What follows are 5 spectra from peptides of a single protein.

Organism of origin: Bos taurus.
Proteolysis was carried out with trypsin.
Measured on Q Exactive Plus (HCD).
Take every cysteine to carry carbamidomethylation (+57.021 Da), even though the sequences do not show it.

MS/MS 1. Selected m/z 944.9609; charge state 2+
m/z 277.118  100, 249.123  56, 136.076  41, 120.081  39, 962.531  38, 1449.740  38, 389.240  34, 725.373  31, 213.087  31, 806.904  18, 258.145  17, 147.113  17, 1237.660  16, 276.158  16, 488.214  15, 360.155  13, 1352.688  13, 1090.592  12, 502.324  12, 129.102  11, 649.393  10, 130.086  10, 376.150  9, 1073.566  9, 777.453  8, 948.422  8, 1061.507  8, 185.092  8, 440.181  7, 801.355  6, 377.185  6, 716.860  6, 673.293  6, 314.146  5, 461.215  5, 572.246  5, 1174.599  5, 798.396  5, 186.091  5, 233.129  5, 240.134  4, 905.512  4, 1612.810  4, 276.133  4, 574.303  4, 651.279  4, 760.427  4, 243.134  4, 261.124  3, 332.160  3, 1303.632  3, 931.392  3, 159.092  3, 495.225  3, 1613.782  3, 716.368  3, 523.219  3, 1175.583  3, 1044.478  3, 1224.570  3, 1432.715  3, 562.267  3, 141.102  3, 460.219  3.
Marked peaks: 147.113: y1, 276.158: y2, 389.240: y3, 502.324: y4, 649.393: y5, 777.453: y6, 905.512: y7, 962.531: y8, 1090.592: y9, 1237.660: y10, 1352.688: y11, 1449.740: y12, 725.373: y12++, 1612.810: y13, 806.904: y13++, 277.118: b2, 440.181: b3, 129.102: y1-H2O, 130.086: y1-NH3, 258.145: y2-H2O, 760.427: y6-NH3, 1073.566: y9-NH3, 1432.715: y12-NH3, 716.368: y12-H2O++, 716.860: y12-NH3++, 798.396: y13-NH3++, 249.123: a2, 185.092: int(PD-CO), 213.087: int(PD), 233.129: int(YP-CO), 243.134: int(LE), 261.124: int(YP), 276.133: int(FQ), 314.146: int(QGQ), 360.155: int(PDF), 376.150: int(YPD), 461.215: int(FQGQ), 488.214: int(PDFQ), 523.219: int(YPDF), 673.293: int(PDFQGQ), 120.081: immonium F, 136.076: immonium Y
Best hit: FEYPDFQGQQFILEK
Certainty: firm, 99%

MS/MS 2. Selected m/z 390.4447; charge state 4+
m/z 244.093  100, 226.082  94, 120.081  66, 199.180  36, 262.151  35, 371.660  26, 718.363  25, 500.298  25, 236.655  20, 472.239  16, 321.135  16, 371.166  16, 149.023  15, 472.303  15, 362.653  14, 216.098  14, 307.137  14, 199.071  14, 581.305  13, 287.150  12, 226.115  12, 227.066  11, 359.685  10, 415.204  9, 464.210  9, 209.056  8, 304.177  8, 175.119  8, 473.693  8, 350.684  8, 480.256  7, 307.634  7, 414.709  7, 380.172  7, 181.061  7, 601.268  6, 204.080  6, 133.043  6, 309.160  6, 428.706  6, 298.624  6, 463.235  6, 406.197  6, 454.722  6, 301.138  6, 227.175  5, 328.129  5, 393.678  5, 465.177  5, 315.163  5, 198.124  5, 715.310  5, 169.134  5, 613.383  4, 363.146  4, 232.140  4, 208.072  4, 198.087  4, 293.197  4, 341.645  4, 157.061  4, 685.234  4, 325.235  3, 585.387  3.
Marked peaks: 175.119: y1, 262.151: y2, 464.210: y4, 601.268: y5, 301.138: y5++, 715.310: y6, 393.678: y7++, 473.693: y8++, 304.177: b2, 500.298: b4, 613.383: b5, 465.177: y8-NH3++, 287.150: b2-NH3, 472.303: a4, 585.387: a5, 120.081: immonium F, 133.043: immonium C(cam)
Best hit: FRPVLCANHSDSR
Certainty: firm, 99%

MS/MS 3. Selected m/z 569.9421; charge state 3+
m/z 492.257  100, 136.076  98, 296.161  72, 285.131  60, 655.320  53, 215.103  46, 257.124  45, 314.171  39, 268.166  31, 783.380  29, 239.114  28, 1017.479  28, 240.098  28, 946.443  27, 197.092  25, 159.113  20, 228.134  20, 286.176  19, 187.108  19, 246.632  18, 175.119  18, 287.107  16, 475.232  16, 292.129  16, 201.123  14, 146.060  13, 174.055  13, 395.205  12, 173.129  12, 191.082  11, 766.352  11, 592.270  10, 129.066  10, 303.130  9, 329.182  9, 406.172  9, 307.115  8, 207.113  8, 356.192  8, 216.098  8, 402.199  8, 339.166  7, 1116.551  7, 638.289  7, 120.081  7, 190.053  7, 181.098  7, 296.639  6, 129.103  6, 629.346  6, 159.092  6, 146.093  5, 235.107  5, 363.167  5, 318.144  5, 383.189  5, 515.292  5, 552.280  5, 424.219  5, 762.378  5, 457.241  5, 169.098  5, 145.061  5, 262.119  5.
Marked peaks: 175.119: y1, 395.205: y3, 492.257: y4, 246.632: y4++, 655.320: y5, 783.380: y6, 946.443: y7, 1017.479: y8, 1116.551: y9, 187.108: b2, 402.199: b5, 592.270: b6, 762.378: b8, 475.232: y4-NH3, 638.289: y5-NH3, 766.352: y6-NH3, 169.098: b2-H2O, 159.113: a2, 129.066: int(GA), 145.061: int(SG), 207.113: int(AY-CO), 216.098: int(SGA), 235.107: int(AY), 262.119: int(AW[+3.9949]), 292.129: int(YQ), 303.130: int(SSGA), 318.144: int(YPG), 363.167: int(AYQ), 406.172: int(SGAW[+3.9949]), 136.076: immonium Y, 159.092: immonium W
Best hit: VSSGAW[+3.9949]VAYQYPGYR
Certainty: good, 90%

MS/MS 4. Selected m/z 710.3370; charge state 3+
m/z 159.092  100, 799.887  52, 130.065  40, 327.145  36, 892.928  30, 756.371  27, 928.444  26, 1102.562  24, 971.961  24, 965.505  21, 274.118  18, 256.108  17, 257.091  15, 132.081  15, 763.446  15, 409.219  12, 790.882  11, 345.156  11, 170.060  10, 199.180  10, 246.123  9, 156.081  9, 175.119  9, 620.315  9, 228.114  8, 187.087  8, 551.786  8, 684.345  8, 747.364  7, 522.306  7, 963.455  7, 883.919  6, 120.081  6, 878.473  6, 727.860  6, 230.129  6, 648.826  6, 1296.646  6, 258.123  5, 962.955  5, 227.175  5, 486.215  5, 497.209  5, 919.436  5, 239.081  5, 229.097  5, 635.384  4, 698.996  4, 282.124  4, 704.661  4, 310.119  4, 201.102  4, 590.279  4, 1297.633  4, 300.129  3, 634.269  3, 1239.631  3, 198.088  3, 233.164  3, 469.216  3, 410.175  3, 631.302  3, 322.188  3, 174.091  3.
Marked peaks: 175.119: y1, 322.188: y2, 409.219: y3, 522.306: y4, 635.384: y5, 763.446: y6, 878.473: y7, 965.505: y8, 1102.562: y9, 551.786: y9++, 1239.631: y10, 620.315: y10++, 1296.646: y11, 648.826: y11++, 684.345: y12++, 727.860: y13++, 756.371: y14++, 799.887: y15++, 892.928: y16++, 928.444: y17++, 971.961: y18++, 274.118: b2, 345.156: b3, 747.364: y14-H2O++, 790.882: y15-H2O++, 883.919: y16-H2O++, 919.436: y17-H2O++, 962.955: y18-H2O++, 963.455: y18-NH3++, 256.108: b2-H2O, 327.145: b3-H2O, 246.123: a2, 704.661: prec-NH3+++, 199.180: int(LL-CO), 227.175: int(LL), 230.129: int(AW-CO), 258.123: int(AW), 120.081: immonium F, 159.092: immonium W
Best hit: WSAWSGSAGHHSDQLLSFR
Certainty: firm, 99%

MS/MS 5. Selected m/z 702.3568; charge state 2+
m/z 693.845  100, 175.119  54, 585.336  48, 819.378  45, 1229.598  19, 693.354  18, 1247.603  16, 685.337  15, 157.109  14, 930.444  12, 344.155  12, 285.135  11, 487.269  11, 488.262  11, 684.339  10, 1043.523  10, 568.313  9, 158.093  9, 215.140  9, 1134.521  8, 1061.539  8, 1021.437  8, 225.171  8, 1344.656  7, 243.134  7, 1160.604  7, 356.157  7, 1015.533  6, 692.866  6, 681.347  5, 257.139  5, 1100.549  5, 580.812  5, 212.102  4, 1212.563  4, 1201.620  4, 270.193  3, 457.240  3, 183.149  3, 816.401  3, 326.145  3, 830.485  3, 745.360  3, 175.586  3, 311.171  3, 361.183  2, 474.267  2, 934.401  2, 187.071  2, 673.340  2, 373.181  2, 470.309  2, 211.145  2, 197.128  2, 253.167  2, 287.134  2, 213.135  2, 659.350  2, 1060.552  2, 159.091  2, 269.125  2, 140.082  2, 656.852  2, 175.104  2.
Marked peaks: 175.119: y1, 361.183: y3, 474.267: y4, 659.350: y6, 819.378: y7, 934.401: y8, 1021.437: y9, 1134.521: y10, 1247.603: y11, 270.193: b2, 470.309: b4, 585.336: b5, 745.360: b6, 816.401: b7, 930.444: b8, 1043.523: b9, 1100.549: b10, 1229.598: b11, 157.109: y1-H2O, 158.093: y1-NH3, 287.134: y2-NH3, 344.155: y3-NH3, 457.240: y4-NH3, 253.167: b2-NH3, 568.313: b5-NH3, 1212.563: b11-NH3, 1015.533: a9, 693.354: prec-H2O++, 693.845: prec-NH3++, 187.071: int(GE)
Best hit: RLLSDCANIGER
Certainty: firm, 99%

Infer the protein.
Beta-crystallin A2 (CRYBA2, P26444).

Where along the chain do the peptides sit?
RLLSDCANIGER (28-39), FEYPDFQGQQFILEK (58-72), WSAWSGSAGHHSDQLLSFR (78-96), FRPVLCANHSDSR (95-107), VSSGAWVAYQYPGYR (145-159).

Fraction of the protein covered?
Sequence coverage is 37% (72 of 197 residues).